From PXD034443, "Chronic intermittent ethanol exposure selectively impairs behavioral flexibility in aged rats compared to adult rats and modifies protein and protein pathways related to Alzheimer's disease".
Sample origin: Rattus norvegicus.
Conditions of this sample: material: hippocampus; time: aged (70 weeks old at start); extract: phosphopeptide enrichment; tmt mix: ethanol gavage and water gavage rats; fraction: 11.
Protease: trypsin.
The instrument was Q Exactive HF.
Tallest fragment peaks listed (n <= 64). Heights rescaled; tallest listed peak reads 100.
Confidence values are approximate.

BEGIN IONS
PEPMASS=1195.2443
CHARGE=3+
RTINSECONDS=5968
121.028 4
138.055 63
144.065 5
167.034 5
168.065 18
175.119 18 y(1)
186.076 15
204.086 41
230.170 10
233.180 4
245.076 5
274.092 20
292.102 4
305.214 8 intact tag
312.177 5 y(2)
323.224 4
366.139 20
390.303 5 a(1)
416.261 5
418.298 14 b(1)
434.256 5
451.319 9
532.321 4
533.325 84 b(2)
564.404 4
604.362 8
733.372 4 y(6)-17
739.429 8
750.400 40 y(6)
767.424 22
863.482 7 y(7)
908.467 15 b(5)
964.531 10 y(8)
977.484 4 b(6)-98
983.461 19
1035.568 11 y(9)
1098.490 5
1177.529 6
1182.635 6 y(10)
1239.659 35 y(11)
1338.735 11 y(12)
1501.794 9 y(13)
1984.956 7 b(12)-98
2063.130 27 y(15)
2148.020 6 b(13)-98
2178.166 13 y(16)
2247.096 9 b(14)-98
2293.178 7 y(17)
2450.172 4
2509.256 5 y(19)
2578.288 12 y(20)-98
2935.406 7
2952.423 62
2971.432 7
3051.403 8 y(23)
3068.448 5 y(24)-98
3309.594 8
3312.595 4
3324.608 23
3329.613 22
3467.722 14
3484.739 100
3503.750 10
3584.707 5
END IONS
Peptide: (tmtpro)-LDPYDS(ph)SEDDK(tmtpro)EYVGFATLPNQVHR
Conf.: strong
Next best: (tmtpro)-LDPYDSS(ph)EDDK(tmtpro)EYVGFATLPNQVHR - very weak
Calculated monoisotopic mass: 3582.7165 Da
Protein: Septin-4 (Septin4, A0A096MJN4)
Location: 93-117
Protein's organism: Rattus norvegicus